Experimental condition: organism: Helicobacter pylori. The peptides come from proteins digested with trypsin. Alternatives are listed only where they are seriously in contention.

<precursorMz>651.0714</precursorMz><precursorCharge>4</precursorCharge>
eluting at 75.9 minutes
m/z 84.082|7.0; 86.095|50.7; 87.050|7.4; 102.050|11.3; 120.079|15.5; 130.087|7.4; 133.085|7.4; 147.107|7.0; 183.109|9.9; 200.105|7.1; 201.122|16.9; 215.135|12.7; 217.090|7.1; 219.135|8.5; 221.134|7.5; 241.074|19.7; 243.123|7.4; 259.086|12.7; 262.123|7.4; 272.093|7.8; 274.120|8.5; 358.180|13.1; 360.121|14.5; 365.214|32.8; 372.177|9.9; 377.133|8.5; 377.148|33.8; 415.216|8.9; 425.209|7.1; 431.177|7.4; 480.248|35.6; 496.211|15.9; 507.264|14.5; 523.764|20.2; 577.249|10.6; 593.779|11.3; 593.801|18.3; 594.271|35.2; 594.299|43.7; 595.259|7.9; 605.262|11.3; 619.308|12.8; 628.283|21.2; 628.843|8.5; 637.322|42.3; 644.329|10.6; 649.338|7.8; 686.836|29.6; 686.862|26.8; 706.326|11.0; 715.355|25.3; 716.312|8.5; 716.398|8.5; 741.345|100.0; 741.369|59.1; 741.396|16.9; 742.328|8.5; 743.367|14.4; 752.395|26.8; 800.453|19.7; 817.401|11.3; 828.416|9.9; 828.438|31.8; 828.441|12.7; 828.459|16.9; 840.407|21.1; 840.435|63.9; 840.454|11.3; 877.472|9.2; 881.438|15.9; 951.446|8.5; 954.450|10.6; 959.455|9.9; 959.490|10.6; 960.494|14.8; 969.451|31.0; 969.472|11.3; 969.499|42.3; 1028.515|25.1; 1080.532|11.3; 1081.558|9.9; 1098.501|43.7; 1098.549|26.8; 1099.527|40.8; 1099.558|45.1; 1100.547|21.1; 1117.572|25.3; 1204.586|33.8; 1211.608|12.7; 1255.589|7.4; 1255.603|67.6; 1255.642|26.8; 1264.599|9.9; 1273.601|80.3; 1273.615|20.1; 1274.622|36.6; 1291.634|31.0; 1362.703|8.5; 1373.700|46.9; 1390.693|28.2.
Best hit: AQLH[Carbamidomethyl]HAIMSASSVIEEVFNDFAK
Probability correct: 0.50
Also possible: AQLHH[Carbamidomethyl]AIMSASSVIEEVFNDFAK, 0.15; [Carbamidomethyl]-AQLHHAIMSASSVIEEVFNDFAK, 0.05
Identified fragments under the best match: 84.082 = immonium K-NH3 | 86.095 = immonium L/I | 120.079 = immonium F | 130.087 = y1-NH3 | 183.109 = y3++ | 200.105 = b2 | 201.122 = y2-NH3 | 262.123 = int(FN) | 358.180 = b6++ | 365.214 = y3 | 372.177 = int(IEE) | 377.148 = int(FND) | 480.248 = y4 | 507.264 = b4 | 523.764 = b9++ | 577.249 = y5-NH3 | 593.801 = b11-H2O++ | 594.271 = b11-NH3++ | 594.299 = y5 | 637.322 = b12-H2O++ | 644.329 = b5 | 686.836 = b13-H2O++ | 715.355 = b6 | 741.345 = y6 | 743.367 = b14-H2O++ | 752.395 = b14++ | 800.453 = a7 | 828.441 = b7 | 840.435 = y7 | 881.438 = b16++ | 951.446 = y8-H2O | 959.490 = b8 | 969.472 = y8 | 1028.515 = b9-H2O | 1080.532 = y9-H2O | 1098.501 = y9 | 1099.558 = b10-H2O | 1100.547 = b10-NH3 | 1117.572 = b10 | 1204.586 = b11 | 1211.608 = y10 | 1273.615 = b12-H2O | 1274.622 = b12-NH3 | 1291.634 = b12 | 1362.703 = a13 | 1373.700 = b13-NH3 | 1390.693 = b13